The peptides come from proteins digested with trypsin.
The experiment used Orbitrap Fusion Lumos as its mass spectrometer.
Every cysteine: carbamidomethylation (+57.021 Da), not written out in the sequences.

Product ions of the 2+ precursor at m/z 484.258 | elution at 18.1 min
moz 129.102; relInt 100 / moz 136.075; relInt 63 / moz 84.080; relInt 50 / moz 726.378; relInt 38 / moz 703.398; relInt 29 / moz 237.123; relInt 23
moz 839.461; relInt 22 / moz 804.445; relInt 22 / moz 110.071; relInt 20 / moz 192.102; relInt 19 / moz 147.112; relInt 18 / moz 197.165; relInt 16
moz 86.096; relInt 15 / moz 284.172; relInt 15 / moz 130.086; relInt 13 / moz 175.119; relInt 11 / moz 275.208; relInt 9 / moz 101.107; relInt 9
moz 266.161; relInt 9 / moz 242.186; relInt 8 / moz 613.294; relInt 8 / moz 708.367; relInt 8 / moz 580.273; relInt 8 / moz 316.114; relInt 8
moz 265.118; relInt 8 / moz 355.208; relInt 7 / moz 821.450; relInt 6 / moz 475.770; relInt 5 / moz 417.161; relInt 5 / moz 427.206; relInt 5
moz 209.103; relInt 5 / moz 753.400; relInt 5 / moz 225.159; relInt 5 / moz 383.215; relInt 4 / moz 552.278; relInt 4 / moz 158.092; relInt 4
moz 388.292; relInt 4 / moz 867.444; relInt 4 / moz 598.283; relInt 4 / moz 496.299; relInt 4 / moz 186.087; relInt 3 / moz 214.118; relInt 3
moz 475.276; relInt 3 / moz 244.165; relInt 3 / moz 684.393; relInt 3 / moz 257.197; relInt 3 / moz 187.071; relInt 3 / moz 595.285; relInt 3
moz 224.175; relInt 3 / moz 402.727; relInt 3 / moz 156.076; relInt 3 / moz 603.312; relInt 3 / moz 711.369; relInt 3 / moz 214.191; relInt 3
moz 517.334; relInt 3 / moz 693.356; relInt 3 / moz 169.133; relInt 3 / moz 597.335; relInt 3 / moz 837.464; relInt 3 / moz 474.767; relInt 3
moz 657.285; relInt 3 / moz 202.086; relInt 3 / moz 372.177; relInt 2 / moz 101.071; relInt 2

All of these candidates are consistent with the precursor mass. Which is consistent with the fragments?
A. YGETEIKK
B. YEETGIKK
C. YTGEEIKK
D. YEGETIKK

C: YTGEEIKK.

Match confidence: firm
Interpreted peaks: y1 at 147.112, y2 at 275.208, y3 at 388.292, y4 at 517.334, y6 at 703.398, y7 at 804.445, y7^2+ at 402.727, b2 at 265.118, y1-H2O at 129.102, y1-NH3 at 130.086, y2-H2O at 257.197, a2 at 237.123, internal-GEE at 316.114, internal-EEI at 372.177, internal-TGEE at 417.161, imm K-NH3 at 84.080, imm L/I at 86.096, imm K at 101.107, imm Y at 136.075
Further peaks fit a co-eluting peptide: KILEEAHK [z=2] - b2 at 242.186, y2 at 284.172, y3 at 355.208, y5 at 613.294, b6 at 684.393, y6 at 726.378, b7 at 821.450, y7 at 839.461